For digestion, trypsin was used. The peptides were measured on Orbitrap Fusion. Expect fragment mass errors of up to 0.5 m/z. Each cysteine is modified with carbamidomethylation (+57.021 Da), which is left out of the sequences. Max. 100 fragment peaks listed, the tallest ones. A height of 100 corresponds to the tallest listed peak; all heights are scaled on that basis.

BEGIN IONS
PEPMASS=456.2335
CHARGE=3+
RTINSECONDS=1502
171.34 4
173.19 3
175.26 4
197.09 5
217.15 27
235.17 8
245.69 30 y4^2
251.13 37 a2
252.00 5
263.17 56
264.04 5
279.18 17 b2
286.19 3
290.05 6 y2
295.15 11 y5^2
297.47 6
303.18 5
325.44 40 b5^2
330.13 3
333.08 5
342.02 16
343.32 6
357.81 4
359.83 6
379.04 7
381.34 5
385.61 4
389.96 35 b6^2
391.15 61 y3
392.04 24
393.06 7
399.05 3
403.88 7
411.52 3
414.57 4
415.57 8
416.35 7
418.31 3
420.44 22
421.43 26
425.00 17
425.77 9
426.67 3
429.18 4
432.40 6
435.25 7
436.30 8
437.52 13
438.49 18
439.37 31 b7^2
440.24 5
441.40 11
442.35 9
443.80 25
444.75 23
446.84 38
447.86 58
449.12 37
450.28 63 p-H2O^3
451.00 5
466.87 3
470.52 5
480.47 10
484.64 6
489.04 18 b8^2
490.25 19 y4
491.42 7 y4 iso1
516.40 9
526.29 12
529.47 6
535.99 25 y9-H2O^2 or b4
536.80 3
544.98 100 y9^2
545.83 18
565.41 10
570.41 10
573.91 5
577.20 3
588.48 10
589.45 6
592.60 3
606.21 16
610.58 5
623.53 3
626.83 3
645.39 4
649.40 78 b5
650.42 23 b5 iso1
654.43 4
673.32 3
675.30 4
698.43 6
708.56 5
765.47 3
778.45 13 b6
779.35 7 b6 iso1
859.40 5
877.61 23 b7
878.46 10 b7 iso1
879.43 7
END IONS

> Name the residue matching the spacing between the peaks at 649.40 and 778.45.
The interval measures 129.05 and matches glutamate (E), residue mass 129.04.

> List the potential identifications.
DYEKLEVVTDR - 99%

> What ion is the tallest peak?
That's y9^2 at m/z 544.98, in other words the last 9 residues (EKLEVVTDR), charge 2+.